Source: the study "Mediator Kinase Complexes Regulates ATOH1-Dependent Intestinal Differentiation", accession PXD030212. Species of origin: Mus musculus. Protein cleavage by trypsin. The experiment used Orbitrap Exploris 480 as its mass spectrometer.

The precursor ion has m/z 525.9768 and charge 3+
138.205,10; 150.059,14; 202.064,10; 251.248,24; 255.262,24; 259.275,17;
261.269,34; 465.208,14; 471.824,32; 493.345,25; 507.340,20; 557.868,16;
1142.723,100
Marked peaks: 150.059: y1; 471.824: b4(2+); 507.340: b5(2+); 1142.723: b6
Potential peptides:
  (+229.16)-LK(+229.16)LEAELGNM (confidence 85%)
Modifications: a TMT 6/10/11-plex tag on the N-terminus and a TMT 6/10/11-plex tag on K2
Molecular formula: C64[13C]8H124N14[15N]2O20S
Bonds covered: 4 of 9
Protein: Keratin, type II cytoskeletal 8 (Krt8, P11679)
Protein positions: 165-174
Species: Mus musculus
Residues the ladder does not order: L1-E4, L7-N9